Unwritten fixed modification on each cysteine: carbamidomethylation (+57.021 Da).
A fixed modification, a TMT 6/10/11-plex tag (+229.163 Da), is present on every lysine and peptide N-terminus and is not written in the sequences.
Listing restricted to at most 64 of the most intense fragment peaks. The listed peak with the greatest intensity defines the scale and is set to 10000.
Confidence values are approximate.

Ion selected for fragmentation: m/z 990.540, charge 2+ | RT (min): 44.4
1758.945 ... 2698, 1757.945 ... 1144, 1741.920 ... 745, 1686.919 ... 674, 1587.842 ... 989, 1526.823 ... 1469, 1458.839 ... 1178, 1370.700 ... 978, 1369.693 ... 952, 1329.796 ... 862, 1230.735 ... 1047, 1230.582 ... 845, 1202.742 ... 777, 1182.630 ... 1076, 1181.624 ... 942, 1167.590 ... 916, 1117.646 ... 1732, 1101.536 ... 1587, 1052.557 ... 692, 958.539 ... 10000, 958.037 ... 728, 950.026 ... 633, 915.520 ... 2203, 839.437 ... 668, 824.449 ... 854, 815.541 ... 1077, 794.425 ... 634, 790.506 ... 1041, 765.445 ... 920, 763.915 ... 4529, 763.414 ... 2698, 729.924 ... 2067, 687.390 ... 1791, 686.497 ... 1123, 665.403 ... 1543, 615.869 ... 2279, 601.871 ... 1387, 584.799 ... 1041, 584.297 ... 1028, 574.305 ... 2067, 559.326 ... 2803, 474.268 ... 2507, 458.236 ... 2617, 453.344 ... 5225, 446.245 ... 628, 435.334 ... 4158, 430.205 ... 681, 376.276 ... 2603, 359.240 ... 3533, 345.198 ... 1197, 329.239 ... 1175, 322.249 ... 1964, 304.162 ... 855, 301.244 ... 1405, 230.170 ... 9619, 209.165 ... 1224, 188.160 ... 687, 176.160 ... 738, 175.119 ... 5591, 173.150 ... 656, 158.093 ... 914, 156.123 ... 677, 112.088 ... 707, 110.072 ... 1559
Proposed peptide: VKEGMNIVEAM[+15.9949]ER (confidence 99%)
Molecular formula: C78[13C]8H148N20[15N]2O26S2
Calculated monoisotopic mass: 1979.0586 Da
Share of listed intensity explained: 47%
Backbone bonds with an ion: 10 of 12
Protein match: Peptidyl-prolyl cis-trans isomerase A (Ppia, P17742)
Fragment annotation:
mz,ion
112.088,Imm-R-NH3
158.093,y1-NH3
175.119,y1
230.170,intact tag
301.244,a1
304.162,y2
329.239,b1
458.236,y4-CH4SO
559.326,b6^2
615.869,b7^2
665.403,b8^2
686.497,b2
729.924,b9^2
765.445,b10^2
815.541,b3
958.539,prec-CH4SO^2
1101.536,y10-CH4SO
1117.646,b6
1202.742,a7
1230.582,y11-CH4SO
1230.735,b7
1329.796,b8
1458.839,b9
1587.842,y12-CH4SO

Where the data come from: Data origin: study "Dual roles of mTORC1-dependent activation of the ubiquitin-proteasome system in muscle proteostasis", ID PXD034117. Sample source (organism): Mus musculus. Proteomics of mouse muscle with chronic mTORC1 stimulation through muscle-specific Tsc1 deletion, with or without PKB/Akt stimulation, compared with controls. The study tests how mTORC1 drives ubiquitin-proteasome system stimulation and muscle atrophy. Sample conditions: material: skeletal muscle. Digestion was done with trypsin. Note that the instrument was Q Exactive HF.